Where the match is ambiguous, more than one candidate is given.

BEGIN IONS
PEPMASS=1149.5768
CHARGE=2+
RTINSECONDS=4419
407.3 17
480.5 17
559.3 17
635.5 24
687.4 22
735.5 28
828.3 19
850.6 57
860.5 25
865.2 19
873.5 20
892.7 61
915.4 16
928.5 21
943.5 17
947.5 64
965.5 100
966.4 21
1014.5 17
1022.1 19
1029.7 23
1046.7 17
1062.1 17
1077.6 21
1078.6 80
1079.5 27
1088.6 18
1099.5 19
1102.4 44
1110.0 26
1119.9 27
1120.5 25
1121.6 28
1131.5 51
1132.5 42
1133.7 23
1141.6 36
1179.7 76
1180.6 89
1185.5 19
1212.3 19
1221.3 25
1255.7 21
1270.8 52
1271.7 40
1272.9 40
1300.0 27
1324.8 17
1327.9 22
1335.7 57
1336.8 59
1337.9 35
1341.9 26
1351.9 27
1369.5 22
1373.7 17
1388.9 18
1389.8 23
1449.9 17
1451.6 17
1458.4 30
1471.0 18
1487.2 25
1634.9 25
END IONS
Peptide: QVTSTFADLGVTIDDMQTSLR
Assignment confidence: 90%
Theoretical neutral mass: 2297.1209 Da | Backbone bonds with an ion: 6 of 20 | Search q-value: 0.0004 | Source protein: ACT domain-containing protein (H641_07772, U1GBQ5) | Protein positions: 104-124 | Observed mass: 2297.139 Da
Peaks accounted for:
y7 850.6
y8 965.5
y9 1078.6
y10 1179.7
y12 1335.7
y15 1634.9
y6 or b7 735.5
y8 13C 966.4
y9 13C 1079.5
y12 13C 1336.8

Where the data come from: The sample analysed here came from Cutibacterium granulosum DSM 20700. Protein cleavage by trypsin. Spectra were recorded on Orbitrap Fusion Lumos using CID fragmentation. The fragment scans are low resolution (about ±0.5 m/z).